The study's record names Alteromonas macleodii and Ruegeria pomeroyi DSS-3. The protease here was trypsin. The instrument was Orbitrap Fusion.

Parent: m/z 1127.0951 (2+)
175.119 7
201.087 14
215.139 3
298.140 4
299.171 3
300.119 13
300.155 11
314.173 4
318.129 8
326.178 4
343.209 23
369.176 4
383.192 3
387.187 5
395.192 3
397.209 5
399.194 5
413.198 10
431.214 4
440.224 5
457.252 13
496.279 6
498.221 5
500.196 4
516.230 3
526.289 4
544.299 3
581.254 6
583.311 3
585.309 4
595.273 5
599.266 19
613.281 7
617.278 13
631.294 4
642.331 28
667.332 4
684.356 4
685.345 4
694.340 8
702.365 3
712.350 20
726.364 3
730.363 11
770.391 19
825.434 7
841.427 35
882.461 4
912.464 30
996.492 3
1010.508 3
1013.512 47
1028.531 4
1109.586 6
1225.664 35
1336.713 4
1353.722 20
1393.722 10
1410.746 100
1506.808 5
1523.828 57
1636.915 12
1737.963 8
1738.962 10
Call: AEVSETILGQVLTAAQGQNPAR (confidence 0.99)
PTMs: none | Molecular formula: C95H161N29O34 | Precursor error: -0.2 ppm | Intensity explained: 85% | Bonds covered: 18 of 21 | Protein: Acetyl-CoA acetyltransferase (phbA, Q5LXA8) | Location: 46-67
Interpreted peaks:
y1	175.119
y3	343.209
y4	457.252
y5	585.309
y6	642.331
y7	770.391
y8	841.427
y9	912.464
y10	1013.512
y12	1225.664
y13	1353.722
y14	1410.746
y15	1523.828
y16	1636.915
y17	1737.963
b2	201.087
b3	300.155
b4	387.187
b5	516.230
b6	617.278
b7	730.363
b10	1028.531
y4-NH3	440.224
y10-NH3	996.492
y14-NH3	1393.722
y15-NH3	1506.808
b4-H2O	369.176
b5-H2O	498.221
b6-H2O	599.266
b7-H2O	712.350
b8-H2O	825.434
b9-H2O	882.461
b10-H2O	1010.508
b11-H2O	1109.586
a7	702.365
int TI	215.139
int LGQ	299.171
int SET-H2O	300.119
int SET	318.129
int SETI	431.214
y17 13C	1738.962